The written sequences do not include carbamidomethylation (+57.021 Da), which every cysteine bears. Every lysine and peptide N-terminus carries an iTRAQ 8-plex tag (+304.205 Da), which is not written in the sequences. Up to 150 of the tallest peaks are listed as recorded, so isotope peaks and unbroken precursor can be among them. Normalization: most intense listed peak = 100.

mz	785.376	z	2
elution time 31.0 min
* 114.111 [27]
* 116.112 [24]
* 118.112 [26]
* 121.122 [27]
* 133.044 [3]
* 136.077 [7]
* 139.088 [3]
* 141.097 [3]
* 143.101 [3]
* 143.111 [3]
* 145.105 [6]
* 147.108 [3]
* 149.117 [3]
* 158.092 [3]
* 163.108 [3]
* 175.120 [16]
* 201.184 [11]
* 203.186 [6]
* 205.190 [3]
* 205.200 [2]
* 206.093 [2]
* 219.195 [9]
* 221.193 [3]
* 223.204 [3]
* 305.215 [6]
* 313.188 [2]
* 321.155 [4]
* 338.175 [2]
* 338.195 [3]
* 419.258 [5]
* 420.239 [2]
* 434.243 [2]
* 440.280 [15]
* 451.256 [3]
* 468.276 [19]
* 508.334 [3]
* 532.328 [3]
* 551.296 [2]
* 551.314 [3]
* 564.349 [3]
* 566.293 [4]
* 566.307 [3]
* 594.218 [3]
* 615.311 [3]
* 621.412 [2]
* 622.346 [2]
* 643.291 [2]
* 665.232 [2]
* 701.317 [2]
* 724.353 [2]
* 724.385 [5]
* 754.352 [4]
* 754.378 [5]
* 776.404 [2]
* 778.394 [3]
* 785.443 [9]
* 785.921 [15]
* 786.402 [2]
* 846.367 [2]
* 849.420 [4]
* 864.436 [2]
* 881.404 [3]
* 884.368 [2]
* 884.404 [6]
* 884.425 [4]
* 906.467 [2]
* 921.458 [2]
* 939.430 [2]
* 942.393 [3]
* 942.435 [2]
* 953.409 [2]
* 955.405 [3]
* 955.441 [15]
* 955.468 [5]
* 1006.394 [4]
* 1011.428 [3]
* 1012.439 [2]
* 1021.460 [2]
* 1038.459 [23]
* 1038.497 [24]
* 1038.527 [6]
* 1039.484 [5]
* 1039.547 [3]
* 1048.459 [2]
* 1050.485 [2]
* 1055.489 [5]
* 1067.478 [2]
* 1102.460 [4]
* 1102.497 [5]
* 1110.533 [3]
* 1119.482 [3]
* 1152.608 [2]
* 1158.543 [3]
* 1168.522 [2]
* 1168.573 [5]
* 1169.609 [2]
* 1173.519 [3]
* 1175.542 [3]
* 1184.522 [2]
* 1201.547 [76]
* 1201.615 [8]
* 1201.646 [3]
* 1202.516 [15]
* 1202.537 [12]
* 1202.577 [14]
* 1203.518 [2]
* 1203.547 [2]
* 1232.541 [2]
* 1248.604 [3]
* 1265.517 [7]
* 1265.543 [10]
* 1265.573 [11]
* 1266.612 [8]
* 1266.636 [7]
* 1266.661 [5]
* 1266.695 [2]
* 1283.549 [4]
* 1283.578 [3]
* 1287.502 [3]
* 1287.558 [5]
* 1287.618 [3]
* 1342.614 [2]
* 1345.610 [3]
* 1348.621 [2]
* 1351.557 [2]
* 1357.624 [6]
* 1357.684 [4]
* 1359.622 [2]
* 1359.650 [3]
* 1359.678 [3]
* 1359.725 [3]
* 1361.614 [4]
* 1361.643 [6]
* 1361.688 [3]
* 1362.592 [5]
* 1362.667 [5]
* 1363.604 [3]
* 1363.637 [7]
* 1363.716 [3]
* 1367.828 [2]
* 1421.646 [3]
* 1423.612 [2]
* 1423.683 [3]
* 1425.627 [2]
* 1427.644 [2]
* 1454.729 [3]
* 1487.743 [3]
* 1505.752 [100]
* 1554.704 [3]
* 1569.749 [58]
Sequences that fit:
1. YM(ox)ACCLLYR: fairly high
PTMs: oxidation on M2 | Theoretical neutral mass: 1568.7456 Da | Cleavages seen: 8 of 8 | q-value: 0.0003 | Neutral mass: 1568.737 Da | Stretches of unproven order: none
Annotated peaks: tag reporter (114.111), tag reporter (116.112), tag reporter (118.112), tag reporter (121.122), imm. C(cam) (133.044), imm. Y (136.077), y1-NH3 (158.092), y1 (175.120), intact tag (305.215), y2-NH3 (321.155), y2 (338.175), y3-NH3 (434.243), a1 (440.280), b1 (468.276), b2-CH4SO (551.314), y4 (564.349), b2 (615.311), b3-CH4SO (622.346), y5 (724.385), b4 (846.367), y6 (884.404), y7 (955.441), b5 (1006.394), b6-CH4SO (1055.489), y8 (1102.497), b6 (1119.482), b7-CH4SO (1168.573), parent (1569.749)

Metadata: The sample originates from Felis catus. The sample: time: 7 days post-infection. The sample was digested using trypsin. The experiment used TripleTOF 5600 as its mass spectrometer.